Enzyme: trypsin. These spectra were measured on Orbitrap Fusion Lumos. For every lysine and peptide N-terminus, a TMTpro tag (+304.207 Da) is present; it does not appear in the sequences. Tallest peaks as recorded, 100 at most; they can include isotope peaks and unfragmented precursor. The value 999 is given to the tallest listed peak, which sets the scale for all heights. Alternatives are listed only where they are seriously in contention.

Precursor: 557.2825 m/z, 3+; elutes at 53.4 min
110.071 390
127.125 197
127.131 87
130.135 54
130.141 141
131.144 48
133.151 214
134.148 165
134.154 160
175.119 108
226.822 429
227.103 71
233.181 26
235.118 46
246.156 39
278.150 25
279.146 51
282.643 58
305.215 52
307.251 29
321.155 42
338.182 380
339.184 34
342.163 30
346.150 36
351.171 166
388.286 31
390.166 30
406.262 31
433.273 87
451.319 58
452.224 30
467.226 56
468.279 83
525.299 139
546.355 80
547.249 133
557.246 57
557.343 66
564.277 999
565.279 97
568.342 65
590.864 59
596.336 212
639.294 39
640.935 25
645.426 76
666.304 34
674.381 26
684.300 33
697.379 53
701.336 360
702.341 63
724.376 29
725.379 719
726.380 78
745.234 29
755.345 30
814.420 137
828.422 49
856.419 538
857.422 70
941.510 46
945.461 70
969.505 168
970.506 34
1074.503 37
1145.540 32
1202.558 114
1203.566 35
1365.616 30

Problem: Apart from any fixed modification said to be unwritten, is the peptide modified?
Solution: No reportable modification.

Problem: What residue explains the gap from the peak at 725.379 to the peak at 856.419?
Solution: Difference 131.040, in line with methionine (M) (residue mass 131.040).

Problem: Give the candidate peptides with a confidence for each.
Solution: {"YGAEMIHPEYR": "99%"}

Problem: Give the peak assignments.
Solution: H immonium = 110.071; reporter = 127.125; reporter = 127.131; reporter = 130.135; reporter = 130.141; reporter = 131.144; reporter = 133.151; reporter = 134.148; reporter = 134.154; y1 = 175.119; int. PE = 227.103; int. HP = 235.118; y4²⁺ = 282.643; whole tag = 305.215; y2-NH3 = 321.155; y2 = 338.182; y2 13C = 339.184; y5-H2O²⁺ = 342.163; y5²⁺ = 351.171; int. PEY = 390.166; y3 = 467.226; b1 = 468.279; b2 = 525.299; y4-NH3 = 547.249; y4 = 564.277; y4 13C = 565.279; a3 = 568.342; b3 = 596.336; a4 = 697.379; y5 = 701.336; y5 13C = 702.341; b4 = 725.379; b4 13C = 726.380; y6 = 814.420; a5 = 828.422; b5 = 856.419; b5 13C = 857.422; a6 = 941.510; y7 = 945.461; b6 = 969.505; b6 13C = 970.506; y8 = 1074.503; y9 = 1145.540; y10 = 1202.558; y10 13C = 1203.566